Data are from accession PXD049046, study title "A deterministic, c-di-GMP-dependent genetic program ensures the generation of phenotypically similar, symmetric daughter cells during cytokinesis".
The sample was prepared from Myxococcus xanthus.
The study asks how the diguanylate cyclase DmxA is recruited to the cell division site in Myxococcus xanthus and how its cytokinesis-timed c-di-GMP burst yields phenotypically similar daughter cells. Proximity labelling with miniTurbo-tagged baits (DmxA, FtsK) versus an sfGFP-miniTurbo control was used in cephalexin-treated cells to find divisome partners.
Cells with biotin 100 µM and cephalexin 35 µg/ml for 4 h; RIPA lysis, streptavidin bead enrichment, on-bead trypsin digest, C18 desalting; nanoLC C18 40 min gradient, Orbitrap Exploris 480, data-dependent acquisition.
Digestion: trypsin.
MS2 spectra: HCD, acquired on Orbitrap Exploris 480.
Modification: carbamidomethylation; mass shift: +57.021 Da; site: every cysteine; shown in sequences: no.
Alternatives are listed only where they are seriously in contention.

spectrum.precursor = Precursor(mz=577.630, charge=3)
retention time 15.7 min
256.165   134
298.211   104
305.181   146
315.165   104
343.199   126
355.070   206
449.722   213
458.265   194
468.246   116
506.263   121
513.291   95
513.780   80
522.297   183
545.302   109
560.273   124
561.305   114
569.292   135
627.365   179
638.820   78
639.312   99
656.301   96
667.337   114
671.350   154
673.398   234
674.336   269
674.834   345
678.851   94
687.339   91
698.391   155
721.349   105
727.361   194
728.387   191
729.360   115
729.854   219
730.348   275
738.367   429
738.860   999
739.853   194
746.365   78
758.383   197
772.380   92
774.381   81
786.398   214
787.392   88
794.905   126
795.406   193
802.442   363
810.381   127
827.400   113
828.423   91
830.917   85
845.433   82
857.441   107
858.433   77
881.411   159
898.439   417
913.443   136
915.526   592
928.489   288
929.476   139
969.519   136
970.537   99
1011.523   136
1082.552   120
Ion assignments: 256.165 -> b3, 449.722 -> b9²⁺, 506.263 -> b10²⁺, 638.820 -> y12²⁺, 674.336 -> y13²⁺, 674.834 -> y13²⁺ isotope, 729.360 -> y14-H2O²⁺, 729.854 -> y14-NH3²⁺, 738.367 -> y14²⁺, 758.383 -> b15²⁺, 786.398 -> y15-NH3²⁺, 794.905 -> y15²⁺, 795.406 -> y15²⁺ isotope, 881.411 -> b9-NH3, 898.439 -> b9, 1011.523 -> b10, 1082.552 -> b11
Potential peptides:
#1 AAIQAGRDDLAAQYAS[Dehydrated]K (prob. 0.25)